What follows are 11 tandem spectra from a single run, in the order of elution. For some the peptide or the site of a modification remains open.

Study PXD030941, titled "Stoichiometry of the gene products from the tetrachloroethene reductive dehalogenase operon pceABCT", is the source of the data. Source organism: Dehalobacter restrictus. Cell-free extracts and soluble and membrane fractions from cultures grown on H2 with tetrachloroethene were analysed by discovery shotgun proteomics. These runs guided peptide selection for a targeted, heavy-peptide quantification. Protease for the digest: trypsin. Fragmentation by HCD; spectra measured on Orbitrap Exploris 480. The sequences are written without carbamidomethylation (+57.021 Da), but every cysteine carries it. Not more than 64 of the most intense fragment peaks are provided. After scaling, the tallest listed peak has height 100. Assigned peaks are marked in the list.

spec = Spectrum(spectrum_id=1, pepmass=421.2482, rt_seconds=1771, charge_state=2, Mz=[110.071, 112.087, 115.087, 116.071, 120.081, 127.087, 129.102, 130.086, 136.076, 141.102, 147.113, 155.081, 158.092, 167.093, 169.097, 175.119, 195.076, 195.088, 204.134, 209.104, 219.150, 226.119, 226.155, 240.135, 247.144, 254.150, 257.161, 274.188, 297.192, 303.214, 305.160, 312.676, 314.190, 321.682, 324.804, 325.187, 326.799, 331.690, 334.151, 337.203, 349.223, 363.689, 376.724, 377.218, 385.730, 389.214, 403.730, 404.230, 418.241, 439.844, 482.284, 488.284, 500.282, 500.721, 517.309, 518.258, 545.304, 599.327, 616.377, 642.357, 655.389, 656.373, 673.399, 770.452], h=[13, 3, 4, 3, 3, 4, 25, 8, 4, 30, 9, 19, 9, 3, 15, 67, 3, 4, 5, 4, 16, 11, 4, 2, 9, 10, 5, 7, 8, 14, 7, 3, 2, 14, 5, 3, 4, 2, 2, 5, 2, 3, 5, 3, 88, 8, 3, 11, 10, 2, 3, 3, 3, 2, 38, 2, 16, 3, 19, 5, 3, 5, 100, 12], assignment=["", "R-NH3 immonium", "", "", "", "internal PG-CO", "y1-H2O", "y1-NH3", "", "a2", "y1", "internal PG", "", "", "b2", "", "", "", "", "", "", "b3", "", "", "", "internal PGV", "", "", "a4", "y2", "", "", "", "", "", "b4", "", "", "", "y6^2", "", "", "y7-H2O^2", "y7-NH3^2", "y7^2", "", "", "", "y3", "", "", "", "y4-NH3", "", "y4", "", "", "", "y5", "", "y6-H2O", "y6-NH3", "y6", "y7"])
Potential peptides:
* APGVVDRK: almost certain, 99%

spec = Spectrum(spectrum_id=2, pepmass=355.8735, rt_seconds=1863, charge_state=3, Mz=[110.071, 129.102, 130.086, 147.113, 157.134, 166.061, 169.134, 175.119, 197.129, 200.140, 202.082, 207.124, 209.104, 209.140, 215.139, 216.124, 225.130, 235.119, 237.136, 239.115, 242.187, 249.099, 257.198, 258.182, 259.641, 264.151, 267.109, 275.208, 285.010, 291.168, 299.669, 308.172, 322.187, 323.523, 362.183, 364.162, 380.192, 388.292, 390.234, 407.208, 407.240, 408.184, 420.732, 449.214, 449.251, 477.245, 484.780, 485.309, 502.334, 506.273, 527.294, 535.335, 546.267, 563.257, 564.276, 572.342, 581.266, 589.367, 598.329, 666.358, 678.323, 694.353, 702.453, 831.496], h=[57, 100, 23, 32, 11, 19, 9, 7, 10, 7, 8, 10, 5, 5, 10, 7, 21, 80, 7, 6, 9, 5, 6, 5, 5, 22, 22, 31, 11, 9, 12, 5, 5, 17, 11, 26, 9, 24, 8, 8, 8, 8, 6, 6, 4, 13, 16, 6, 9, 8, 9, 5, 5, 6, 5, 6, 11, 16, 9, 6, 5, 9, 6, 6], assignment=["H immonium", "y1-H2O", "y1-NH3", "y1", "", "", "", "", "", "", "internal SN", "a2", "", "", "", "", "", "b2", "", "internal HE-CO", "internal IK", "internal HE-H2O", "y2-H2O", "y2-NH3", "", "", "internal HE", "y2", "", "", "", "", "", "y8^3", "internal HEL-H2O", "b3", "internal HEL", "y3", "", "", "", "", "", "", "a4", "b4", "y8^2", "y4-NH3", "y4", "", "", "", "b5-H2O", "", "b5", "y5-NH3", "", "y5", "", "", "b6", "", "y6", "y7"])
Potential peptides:
* PHELSNIKK: almost certain, 99%

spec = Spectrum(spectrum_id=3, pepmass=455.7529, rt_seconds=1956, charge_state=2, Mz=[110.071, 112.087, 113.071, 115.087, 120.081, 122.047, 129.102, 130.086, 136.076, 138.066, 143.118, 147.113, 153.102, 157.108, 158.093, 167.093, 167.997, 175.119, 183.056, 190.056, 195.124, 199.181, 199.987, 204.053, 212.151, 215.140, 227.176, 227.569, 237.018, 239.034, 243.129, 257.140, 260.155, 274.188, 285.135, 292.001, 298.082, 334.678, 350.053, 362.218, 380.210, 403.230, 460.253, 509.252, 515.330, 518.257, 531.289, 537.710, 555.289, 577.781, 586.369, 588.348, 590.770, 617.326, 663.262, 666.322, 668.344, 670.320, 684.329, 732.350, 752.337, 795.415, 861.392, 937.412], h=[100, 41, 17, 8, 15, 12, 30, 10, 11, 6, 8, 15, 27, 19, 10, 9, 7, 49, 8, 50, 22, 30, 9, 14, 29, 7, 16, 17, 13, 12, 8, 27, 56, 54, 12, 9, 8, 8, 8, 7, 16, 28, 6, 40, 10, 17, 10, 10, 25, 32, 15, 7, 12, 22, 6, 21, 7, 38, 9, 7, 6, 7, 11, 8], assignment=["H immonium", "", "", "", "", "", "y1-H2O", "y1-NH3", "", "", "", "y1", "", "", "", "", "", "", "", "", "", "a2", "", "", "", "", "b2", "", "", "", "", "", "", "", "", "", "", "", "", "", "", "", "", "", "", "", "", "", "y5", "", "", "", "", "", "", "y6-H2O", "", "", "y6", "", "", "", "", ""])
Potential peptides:
* LLEPSHSK: about even, 45%

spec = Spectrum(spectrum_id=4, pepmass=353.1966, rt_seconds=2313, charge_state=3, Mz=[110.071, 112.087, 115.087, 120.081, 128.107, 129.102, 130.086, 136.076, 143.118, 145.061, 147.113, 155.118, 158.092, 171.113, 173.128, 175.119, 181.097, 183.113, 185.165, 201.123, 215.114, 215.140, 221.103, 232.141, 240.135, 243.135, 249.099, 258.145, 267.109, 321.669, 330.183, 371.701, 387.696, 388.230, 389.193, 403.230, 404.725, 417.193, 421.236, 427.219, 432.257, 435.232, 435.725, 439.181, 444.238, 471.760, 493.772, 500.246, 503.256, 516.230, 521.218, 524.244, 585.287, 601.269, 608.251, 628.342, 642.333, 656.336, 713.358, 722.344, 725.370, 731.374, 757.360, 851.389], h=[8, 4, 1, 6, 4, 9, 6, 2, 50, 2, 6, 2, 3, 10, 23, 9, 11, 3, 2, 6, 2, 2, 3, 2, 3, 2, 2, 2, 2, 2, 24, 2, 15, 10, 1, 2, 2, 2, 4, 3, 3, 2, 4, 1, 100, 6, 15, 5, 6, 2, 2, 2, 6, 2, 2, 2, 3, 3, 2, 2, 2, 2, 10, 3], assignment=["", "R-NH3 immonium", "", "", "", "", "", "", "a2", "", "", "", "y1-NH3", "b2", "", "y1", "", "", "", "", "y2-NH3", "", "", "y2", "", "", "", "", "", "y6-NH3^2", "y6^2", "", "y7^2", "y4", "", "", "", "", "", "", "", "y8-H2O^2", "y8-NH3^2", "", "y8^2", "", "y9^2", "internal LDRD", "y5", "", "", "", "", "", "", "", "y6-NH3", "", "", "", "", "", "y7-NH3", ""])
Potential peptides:
* AVLDRDGVGR: almost certain, 99%

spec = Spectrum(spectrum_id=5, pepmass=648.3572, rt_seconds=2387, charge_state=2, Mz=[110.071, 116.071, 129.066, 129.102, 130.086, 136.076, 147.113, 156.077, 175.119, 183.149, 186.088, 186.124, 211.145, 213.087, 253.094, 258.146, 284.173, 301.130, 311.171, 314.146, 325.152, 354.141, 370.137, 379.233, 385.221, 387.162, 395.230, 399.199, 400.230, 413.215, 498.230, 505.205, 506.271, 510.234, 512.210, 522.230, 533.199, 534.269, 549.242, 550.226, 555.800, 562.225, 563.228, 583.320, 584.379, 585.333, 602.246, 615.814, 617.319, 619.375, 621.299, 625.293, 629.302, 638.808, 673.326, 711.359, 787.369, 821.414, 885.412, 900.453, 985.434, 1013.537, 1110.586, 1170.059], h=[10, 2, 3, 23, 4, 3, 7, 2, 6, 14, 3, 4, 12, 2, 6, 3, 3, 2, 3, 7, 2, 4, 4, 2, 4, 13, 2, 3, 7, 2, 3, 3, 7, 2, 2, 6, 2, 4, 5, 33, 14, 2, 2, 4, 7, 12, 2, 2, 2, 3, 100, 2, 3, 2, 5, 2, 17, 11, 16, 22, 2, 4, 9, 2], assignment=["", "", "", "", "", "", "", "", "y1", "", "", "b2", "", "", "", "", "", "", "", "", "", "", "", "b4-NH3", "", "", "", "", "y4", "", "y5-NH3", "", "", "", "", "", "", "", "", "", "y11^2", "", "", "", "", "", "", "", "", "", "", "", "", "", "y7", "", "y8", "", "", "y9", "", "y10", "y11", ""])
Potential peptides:
* GKPIINSADAGPR: almost certain, 99%

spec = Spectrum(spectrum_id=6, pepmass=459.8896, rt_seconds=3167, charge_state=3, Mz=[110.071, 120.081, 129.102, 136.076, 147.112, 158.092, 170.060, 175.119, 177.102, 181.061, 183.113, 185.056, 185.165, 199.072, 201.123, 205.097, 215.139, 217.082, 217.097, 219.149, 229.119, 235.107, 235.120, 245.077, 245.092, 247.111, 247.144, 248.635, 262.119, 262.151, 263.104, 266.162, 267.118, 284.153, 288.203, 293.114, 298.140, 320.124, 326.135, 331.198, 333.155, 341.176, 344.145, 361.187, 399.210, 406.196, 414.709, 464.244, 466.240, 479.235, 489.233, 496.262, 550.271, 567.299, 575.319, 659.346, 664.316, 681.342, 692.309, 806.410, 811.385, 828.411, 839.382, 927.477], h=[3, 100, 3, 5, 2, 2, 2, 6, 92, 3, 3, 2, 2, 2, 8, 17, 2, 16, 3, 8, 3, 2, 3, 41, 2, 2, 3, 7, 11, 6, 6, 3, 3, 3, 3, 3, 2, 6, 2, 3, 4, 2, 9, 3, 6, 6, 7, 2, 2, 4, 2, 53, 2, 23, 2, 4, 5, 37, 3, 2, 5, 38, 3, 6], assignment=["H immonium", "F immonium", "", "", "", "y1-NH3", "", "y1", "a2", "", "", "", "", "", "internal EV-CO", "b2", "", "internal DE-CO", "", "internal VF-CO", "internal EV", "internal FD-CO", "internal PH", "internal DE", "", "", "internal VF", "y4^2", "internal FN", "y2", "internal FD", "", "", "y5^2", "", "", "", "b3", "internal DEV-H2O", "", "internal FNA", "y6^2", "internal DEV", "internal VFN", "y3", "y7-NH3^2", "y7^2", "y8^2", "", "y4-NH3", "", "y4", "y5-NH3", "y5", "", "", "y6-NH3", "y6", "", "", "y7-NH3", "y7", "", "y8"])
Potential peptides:
* GFDEVFNAPHSR isolated at M+2: highly likely, 90%

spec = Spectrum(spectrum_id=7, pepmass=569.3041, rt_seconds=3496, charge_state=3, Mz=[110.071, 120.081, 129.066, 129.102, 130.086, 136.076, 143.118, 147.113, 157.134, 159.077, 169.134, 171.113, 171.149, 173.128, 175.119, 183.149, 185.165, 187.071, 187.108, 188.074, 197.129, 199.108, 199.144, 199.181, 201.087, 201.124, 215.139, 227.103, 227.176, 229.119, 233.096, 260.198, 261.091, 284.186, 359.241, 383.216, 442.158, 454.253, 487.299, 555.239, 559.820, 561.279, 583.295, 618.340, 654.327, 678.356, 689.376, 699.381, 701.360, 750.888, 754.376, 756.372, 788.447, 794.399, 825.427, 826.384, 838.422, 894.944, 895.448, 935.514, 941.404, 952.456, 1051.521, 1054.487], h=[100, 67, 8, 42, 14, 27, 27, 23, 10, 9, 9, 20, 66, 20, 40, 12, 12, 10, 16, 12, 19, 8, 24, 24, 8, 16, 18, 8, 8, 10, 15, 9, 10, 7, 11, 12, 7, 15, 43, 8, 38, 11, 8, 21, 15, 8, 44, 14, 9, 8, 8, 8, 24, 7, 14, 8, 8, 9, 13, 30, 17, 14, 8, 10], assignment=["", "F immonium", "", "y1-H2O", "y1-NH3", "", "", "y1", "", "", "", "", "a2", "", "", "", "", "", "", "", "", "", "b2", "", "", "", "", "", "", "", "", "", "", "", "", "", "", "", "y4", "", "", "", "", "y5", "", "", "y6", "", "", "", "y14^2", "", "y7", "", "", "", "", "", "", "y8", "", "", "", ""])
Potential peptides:
* VVEGTN[Deamidated]GLFVAMPSRK: highly likely, 85%

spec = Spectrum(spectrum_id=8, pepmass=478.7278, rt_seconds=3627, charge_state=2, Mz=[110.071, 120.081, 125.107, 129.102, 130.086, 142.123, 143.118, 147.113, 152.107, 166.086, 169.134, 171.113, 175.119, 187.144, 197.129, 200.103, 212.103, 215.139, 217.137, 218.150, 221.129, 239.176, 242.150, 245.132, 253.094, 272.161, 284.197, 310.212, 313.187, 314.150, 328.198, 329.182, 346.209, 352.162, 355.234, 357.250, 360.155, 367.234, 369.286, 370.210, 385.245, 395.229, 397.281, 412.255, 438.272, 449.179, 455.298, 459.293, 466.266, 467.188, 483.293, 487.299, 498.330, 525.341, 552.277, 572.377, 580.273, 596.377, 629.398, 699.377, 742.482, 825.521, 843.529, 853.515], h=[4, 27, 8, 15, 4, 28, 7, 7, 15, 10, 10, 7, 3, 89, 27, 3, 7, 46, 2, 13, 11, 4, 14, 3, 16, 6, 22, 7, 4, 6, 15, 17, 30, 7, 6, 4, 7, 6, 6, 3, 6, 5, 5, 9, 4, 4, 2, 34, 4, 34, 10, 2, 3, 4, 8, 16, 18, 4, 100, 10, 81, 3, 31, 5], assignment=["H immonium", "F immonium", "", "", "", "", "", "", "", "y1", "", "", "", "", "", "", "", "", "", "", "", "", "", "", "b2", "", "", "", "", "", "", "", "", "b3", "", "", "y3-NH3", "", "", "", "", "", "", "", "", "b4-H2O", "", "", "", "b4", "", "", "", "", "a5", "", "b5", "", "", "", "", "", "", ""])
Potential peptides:
* DHVDIPNF: more likely than not, 75%

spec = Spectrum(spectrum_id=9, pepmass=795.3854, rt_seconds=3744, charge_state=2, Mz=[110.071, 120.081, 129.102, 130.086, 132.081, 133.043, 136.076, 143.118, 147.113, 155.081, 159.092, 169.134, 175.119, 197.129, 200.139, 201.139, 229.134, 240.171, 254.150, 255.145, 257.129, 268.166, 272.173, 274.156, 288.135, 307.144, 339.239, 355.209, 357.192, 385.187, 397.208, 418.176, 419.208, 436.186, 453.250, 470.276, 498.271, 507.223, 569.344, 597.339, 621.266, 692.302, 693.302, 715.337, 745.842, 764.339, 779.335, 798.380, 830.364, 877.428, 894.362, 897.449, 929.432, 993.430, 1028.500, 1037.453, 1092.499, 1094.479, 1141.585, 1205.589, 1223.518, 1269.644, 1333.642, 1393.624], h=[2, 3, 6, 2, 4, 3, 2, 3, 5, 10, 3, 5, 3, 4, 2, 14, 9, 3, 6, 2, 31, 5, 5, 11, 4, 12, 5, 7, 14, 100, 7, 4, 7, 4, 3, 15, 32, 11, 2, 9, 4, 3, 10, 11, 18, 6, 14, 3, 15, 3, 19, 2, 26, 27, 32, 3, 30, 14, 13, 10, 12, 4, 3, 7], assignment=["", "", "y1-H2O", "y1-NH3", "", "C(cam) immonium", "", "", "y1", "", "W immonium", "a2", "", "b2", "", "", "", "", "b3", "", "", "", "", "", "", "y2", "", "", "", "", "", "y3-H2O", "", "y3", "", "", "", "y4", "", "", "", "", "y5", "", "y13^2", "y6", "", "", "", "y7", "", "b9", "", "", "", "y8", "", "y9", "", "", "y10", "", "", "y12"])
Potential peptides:
* VPGIEGCLAWAECK: highly likely, 90%

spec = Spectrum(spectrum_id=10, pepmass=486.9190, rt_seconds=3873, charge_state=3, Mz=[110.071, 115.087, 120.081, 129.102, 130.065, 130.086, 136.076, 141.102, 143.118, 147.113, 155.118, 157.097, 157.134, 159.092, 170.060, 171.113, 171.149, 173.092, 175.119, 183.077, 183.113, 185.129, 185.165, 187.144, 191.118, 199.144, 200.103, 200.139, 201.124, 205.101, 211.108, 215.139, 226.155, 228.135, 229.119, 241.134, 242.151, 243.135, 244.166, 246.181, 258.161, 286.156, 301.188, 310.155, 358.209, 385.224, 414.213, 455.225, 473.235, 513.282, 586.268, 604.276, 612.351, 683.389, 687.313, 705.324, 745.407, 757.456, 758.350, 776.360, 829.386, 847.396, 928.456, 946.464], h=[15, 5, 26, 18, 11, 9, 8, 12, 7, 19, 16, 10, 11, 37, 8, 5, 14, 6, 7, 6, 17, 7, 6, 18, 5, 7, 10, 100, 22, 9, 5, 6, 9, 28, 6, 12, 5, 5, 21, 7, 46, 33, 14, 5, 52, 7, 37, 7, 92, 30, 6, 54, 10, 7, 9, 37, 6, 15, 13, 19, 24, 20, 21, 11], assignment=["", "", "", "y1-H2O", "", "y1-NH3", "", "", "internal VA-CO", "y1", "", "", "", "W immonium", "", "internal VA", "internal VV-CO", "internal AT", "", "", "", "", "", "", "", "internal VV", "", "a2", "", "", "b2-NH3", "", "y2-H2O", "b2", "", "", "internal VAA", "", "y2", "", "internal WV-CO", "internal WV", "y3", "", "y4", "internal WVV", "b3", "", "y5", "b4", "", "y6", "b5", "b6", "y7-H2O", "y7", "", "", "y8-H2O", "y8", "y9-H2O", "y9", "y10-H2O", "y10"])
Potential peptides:
* NIWVVAATMN[Deamidated]GGPK: almost certain, 99%

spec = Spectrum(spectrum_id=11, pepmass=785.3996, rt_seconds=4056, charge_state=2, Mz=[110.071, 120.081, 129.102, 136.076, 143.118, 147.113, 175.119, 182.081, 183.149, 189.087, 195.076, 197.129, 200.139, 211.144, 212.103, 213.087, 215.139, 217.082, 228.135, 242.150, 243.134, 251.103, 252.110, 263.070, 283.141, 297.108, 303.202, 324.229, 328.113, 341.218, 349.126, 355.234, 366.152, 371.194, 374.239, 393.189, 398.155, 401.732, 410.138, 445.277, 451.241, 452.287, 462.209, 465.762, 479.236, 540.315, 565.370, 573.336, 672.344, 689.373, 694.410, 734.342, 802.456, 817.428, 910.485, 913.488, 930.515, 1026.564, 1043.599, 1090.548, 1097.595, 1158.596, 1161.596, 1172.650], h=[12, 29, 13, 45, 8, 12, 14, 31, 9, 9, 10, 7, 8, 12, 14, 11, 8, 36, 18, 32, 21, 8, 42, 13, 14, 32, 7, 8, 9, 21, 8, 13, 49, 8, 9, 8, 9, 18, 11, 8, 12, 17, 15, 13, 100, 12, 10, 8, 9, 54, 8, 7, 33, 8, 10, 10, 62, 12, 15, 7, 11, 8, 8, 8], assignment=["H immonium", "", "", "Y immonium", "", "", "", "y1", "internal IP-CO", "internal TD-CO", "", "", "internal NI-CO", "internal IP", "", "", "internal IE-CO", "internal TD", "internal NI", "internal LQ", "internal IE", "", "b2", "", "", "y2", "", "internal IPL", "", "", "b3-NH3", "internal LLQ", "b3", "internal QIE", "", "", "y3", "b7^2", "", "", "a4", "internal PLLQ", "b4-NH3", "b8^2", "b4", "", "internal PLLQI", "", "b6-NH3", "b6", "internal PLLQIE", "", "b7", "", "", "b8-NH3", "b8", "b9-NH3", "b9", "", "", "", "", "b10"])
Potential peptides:
* NHNIPLLQIETDY: almost certain, 99%